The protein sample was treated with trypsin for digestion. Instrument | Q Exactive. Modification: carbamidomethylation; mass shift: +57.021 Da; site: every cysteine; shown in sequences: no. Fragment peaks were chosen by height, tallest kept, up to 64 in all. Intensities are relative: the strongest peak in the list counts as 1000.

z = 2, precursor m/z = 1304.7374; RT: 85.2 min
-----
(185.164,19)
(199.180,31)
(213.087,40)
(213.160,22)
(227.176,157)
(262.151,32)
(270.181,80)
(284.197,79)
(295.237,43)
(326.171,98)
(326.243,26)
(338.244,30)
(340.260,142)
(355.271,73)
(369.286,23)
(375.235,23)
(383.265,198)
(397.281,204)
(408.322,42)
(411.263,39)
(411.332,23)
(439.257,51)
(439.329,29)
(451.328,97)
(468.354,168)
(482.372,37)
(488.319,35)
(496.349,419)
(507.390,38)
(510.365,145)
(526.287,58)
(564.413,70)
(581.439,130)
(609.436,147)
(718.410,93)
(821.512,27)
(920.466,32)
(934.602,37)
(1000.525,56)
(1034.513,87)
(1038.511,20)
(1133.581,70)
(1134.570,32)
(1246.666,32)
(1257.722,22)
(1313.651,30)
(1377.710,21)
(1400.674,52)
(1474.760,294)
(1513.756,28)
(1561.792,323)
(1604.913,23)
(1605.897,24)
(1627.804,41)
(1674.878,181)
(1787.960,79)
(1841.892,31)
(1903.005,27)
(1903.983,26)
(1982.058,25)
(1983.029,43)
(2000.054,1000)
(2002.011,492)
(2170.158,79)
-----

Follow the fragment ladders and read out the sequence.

For precursor m/z 1304.7374 and charge 2+: neutral mass 2607.460 Da.

Stepping through the y ions from the C-terminus, beginning from water plus a proton (19.018):
y2 262.151: +243.133 = a gap, perhaps D + K, or R + S
y3 375.235: +113.084 = L/I
y4 488.319: +113.084 = L/I
y6 718.410: +230.091 = a gap, perhaps E + T, or M + V
y8 920.466: +202.056 = a gap, perhaps D + S
y9 1034.513: +114.047 = N
y10 1133.581: +99.068 = V
y11 1246.666: +113.085 = L/I
y12 1377.710: +131.044 = M
y13 1474.760: +97.050 = P
y14 1561.792: +87.032 = S
y15 1674.878: +113.086 = L/I
y16 1787.960: +113.082 = L/I
y18 2000.054: +212.094 = a gap, perhaps D + P
y20 2170.158: +170.104 = a gap, perhaps A + V, or G + L/I
Delta mass, final y ion to intact peptide (MH+): 438.31 = an open gap

We read the b series from the N-terminus, starting from a proton (1.007):
b2 227.176: +226.169 = tentatively L/I + L/I
b3 340.260: +113.084 = L/I
b4 439.329: +99.069 = V
b5 496.349: +57.020 = G
b6 609.436: +113.087 = L/I
b8 821.512: +212.076 = a gap, perhaps D + P
b9 934.602: +113.090 = L/I

So far the sequence reads (226.169 Da)LVGL(212.076 Da)LLSPMLVN(202.056 Da)(230.091 Da)LL(243.133 Da), with masses in place of the unread parts. Mass does not tell L from I, so L stands for either.

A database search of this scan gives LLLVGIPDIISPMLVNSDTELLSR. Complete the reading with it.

226.169: LL, 226.168 by calculation
212.076: PD, 212.080 by calculation
202.056: SD, 202.059 by calculation
230.091: TE, 230.090 by calculation
243.133: SR, 243.133 by calculation
Calculated mass 2607.456 Da; observed 2607.460 Da.

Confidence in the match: 99%
Interpreted peaks: 2000.054 y_18 | 496.349 b_5 | 1561.792 y_14 | 1474.760 y_13 | 383.265 internal-LLVG | 1674.878 y_15 | 468.354 a_5 | 227.176 b_2 | 609.436 b_6 | 340.260 b_3 | 581.439 a_6 | 326.171 internal-IPD | 718.410 y_6 | 1034.513 y_9 | 270.181 internal-LVG | 1787.960 y_16 | 2170.158 y_20 | 1133.581 y_10 | 526.287 internal-PDIIS | 1000.525 y_18++ | 439.257 internal-IPDI | 1983.029 y_18-NH3 | 213.087 internal-PD | 411.263 internal-IISP | 934.602 b_9 | 488.319 y_4 | 1246.666 y_11 | 920.466 y_8 | 262.151 y_2 | 1134.570 y_10 iso1 | 199.180 a_2 | 439.329 b_4 | 821.512 b_8 | 326.243 internal-LLV | 411.332 a_4 | 375.235 y_3 | 213.160 internal-LV | 1377.710 y_12 | 185.164 internal-LV-CO